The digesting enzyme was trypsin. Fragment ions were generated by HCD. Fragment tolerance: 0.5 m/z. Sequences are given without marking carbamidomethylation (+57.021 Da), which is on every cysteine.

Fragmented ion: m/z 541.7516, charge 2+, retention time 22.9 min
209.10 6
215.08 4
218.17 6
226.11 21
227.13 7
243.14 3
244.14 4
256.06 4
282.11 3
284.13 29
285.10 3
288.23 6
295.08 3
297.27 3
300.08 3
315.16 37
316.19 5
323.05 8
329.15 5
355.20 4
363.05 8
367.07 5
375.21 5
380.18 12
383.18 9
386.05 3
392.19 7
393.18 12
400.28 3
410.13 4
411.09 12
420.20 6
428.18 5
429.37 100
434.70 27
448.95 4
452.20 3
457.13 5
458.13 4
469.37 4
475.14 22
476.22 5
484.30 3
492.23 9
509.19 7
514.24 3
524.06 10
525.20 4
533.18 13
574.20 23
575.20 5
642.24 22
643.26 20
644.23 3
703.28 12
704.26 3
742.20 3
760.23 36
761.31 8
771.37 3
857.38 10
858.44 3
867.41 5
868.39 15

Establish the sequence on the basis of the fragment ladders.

A precursor at m/z 541.7516 with charge 2+ means a neutral mass of 1081.489 Da.

y series, C-terminal residue first, counted from water plus a proton (19.018):
y2 218.17: +199.15 = a mass that would fit A + K/Q
y3 315.16: +96.99 = P
y4 475.14: +159.98 = C(+57.02)
y5 574.20: +99.06 = V
y6 703.28: +129.08 = E
y7 760.23: +56.95 = G
y8 857.38: +97.15 = P
From the last y ion to the whole peptide (MH+): 225.12 = a mass that would fit K/Q + P

The b series is read from the N-terminus and starts from a proton (1.007):
b2 226.11: +225.10 = a mass that would fit K/Q + P
b3 323.05: +96.94 = P
b4 380.18: +57.13 = G
b5 509.19: +129.01 = E

Partial sequence: (225.10 Da)PGEVCP(199.15 Da).

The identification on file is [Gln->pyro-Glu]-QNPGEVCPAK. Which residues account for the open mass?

225.10 Da is [Gln->pyro-Glu]-QN, whose residues add up to 225.075.
199.15 Da is AK, whose residues add up to 199.132.
Whole peptide: calculated 1081.486 Da, measured 1081.489.

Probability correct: 99%
Fragment matches: 209.10 = b2-NH3+ | 218.17 = y2+ | 226.11 = b2+ | 295.08 = a3+ | 315.16 = y3+ | 323.05 = b3+ | 363.05 = b4-NH3+ | 380.18 = b4+ | 429.37 = y8++ | 457.13 = y4-H2O+ | 475.14 = y4+ | 476.22 = y4+ isotope | 492.23 = b5-NH3+ | 509.19 = b5+ | 574.20 = y5+ | 575.20 = y5+ isotope | 703.28 = y6+ | 704.26 = y6+ isotope | 760.23 = y7+ | 761.31 = y7+ isotope | 857.38 = y8+ | 858.44 = y8+ isotope